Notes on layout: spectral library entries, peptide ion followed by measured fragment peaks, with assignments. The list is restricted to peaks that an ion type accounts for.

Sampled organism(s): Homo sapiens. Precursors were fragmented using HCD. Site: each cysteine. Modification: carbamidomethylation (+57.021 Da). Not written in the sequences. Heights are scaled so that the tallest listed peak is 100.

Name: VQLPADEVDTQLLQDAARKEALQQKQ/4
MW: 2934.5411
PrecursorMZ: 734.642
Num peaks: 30
141.101 5 int(PA-CO)
147.076 5 y1
169.097 7 int(PA)
200.138 6 a2
211.107 15 b2-NH3
228.133 100 b2
275.171 5 y2
284.123 9 int(PAD)
341.217 20 b3
413.165 12 int(PADE)
512.232 8 int(PADEV)
627.261 8 int(PADEVD)
635.862 5 y11++
649.588 5 y23++++
649.837 7 y23++++ isotope
693.374 7 y12++
757.406 15 y13++
813.948 19 y14++
865.780 86 y23+++
870.490 18 y15++
903.472 28 y24+++
934.514 16 y16++
935.014 33 y16++ isotope
985.044 16 y17++
1042.554 29 y18++
1092.092 12 y19++
1156.615 9 y20++
1214.118 18 y21++
1249.642 13 y22++
1250.143 21 y22++ isotope
How sure: 0.99

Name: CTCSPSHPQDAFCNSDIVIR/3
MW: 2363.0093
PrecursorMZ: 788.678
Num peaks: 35
101.072 9 immonium Q
110.072 62 immonium H
120.081 59 immonium F
133.043 100 a1
175.119 39 y1
226.118 12 int(PQ)
234.091 92 a2
235.119 9 int(HP)
244.074 19 b2-H2O
248.069 10 int(CS)
262.086 58 b2
288.204 14 y2
304.139 17 int(PSH-H2O)
322.150 13 int(PSH)
341.146 15 int(PQD)
387.272 19 y3
404.107 21 b3-H2O
409.185 13 int(SPSH)
422.115 16 b3
500.355 47 y4
702.412 26 y6
767.868 20 y13++
816.455 40 y7
827.394 9 y14-H2O++
830.295 9 b7
836.397 8 y14++
928.444 24 y16++
971.958 20 y17++
976.487 52 y8
1043.461 11 y18-NH3++
1051.970 21 y18++
1123.561 27 y9
1194.598 17 y10
1309.633 17 y11
1534.729 55 y13
How sure: 0.99

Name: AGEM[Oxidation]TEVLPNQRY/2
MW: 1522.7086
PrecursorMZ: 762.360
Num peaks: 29
102.055 3 immonium E
129.066 3 b2
249.091 4 int(M[Oxidation]T)
258.108 14 b3
259.076 2 int(EM[Oxidation]-H2O)
277.086 4 int(EM[Oxidation])
334.108 6 int(GEM[Oxidation])
360.123 4 int(EM[Oxidation]T-H2O)
378.133 3 int(EM[Oxidation]T)
405.144 11 b4
449.213 2 y3-NH3
466.244 2 y3
477.202 2 int(M[Oxidation]TEV)
488.182 2 b5-H2O
580.283 3 y4
617.222 7 b6-H2O
635.230 6 b6
660.312 7 y5-NH3
670.308 2 b7-CH4SO
677.337 100 y5
716.288 5 b7-H2O
734.297 5 b7
773.401 2 y6-NH3
790.420 44 y6
847.388 2 b8
889.488 31 y7
1018.532 23 y8
1101.559 3 y9-H2O
1119.578 27 y9
How sure: 0.99

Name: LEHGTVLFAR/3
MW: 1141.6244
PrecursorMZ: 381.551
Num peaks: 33
110.073 7 immonium H
120.082 20 immonium F
158.094 7 y1-NH3
175.120 29 y1
195.089 7 int(HG)
197.117 3 y3++
219.115 4 b4++
229.131 9 y2-NH3
233.167 5 int(LF-CO)
246.158 28 y2
249.100 4 int(EH-H2O)
253.660 2 y4++
261.161 3 int(LF)
267.111 5 int(EH)
278.127 5 int(HGT-H2O)
296.138 4 int(HGT)
324.132 2 int(EHG)
362.184 2 b3-H2O
376.201 7 y3-NH3
393.227 100 y3
395.208 2 int(HGTV)
425.181 3 int(EHGT)
437.218 4 b4
506.312 37 y4
510.272 3 a5
520.256 17 b5-H2O
538.267 18 b5
605.383 3 y5
609.341 6 a6
619.325 19 b6-H2O
637.335 21 b6
750.422 2 b7
763.452 3 y7
How sure: 0.99

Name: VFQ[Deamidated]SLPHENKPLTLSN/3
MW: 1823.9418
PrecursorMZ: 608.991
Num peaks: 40
102.056 5 immonium E
110.072 6 immonium H
120.082 100 immonium F
133.062 16 y1
173.129 6 int(SL-CO)
183.150 6 int(LP-CO)
187.145 4 int(LT-CO)
199.072 3 int(Q[Deamidated]S-H2O)
201.125 7 int(SL)
203.067 6 y2-NH3
211.145 5 int(LP)
215.140 5 int(LT)
217.083 3 int(Q[Deamidated]S)
219.150 67 a2
220.094 19 y2
235.120 9 int(PH)
247.145 20 b2
249.125 9 int(FQ[Deamidated]-CO)
277.119 13 int(FQ[Deamidated])
294.182 4 int(PLT-H2O)
312.193 4 int(PLT)
333.179 4 y3
346.142 8 int(FQ[Deamidated]S-H2O)
364.150 12 int(FQ[Deamidated]S)
576.807 6 y10++
606.300 5 int(PHENK)
616.331 4 y11-H2O++
616.822 8 y11-NH3++
625.333 28 y11++
644.365 7 y6
681.880 4 y12++
725.392 8 y13++
780.907 8 y14-H2O++
781.407 10 y14-NH3++
789.915 16 y14++
854.938 4 y15-NH3++
863.447 15 y15++
1015.550 5 y9
1152.604 4 y10
1249.660 13 y11
How sure: 0.99